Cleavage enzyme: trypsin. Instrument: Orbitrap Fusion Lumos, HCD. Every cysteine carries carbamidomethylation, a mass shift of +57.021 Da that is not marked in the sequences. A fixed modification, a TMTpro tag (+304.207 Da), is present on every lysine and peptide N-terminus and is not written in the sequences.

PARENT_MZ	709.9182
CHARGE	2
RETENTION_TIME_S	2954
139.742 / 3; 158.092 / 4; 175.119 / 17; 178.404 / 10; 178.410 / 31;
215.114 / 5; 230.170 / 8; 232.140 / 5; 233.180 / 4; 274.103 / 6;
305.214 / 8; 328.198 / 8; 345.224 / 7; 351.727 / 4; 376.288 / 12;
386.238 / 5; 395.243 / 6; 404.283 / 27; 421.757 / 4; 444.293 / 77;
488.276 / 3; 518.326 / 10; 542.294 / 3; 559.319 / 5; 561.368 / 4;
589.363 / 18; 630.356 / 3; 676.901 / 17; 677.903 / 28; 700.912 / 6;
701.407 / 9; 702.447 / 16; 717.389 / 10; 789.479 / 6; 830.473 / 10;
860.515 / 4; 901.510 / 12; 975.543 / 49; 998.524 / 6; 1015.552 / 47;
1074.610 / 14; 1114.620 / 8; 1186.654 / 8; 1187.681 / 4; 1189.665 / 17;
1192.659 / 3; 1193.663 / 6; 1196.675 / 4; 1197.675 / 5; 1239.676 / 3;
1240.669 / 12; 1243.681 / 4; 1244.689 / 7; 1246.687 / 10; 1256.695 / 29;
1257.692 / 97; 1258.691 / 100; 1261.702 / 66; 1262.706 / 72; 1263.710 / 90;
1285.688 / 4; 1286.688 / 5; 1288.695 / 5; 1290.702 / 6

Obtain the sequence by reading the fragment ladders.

The precursor m/z of 709.9182 at charge 2+ translates to a neutral mass of 1417.822 Da.

y ladder (C-terminus first), start = water + proton (19.018):
y1 175.119: +156.101 = R
y2 232.140: +57.021 = G
y3 345.224: +113.084 = L/I
y4 444.293: +99.069 = V
y5 559.319: +115.026 = D
y6 630.356: +71.037 = A
y7 717.389: +87.033 = S
y8 830.473: +113.084 = L/I
y9 901.510: +71.037 = A
y10 1015.552: +114.042 = N
Step from the last y ion to MH+: 403.28 = V with the terminal +304.21

Reading from the N-terminal end, the b series starts at a proton (1.007):
b1 404.283: +403.276 = V with the terminal +304.21
b2 518.326: +114.043 = N
b3 589.363: +71.037 = A
b4 702.447: +113.084 = L/I
b5 789.479: +87.032 = S
b6 860.515: +71.036 = A
b7 975.543: +115.028 = D
b8 1074.610: +99.067 = V
From the last b ion to the whole peptide (MH+, less water): 326.21 = an open gap

The matched peptide is VNALSADVLGR, calculated mass 1417.821 Da. The mass differences alone cannot distinguish L from I.

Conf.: near certain, 99%
Peak annotations: 158.09 y1-NH3, 175.12 y1, 215.11 y2-NH3, 232.14 y2, 274.10 internal SAD, 305.21 intact tag, 328.20 y3-NH3, 345.22 y3, 376.29 a1, 404.28 b1, 444.29 y4, 518.33 b2, 542.29 y5-NH3, 559.32 y5, 561.37 a3, 589.36 b3, 630.36 y6, 700.91 parent-H2O 2+, 701.41 parent-NH3 2+, 702.45 b4, 717.39 y7, 789.48 b5, 830.47 y8, 860.52 b6, 901.51 y9, 975.54 b7, 998.52 y10-NH3, 1015.55 y10, 1074.61 b8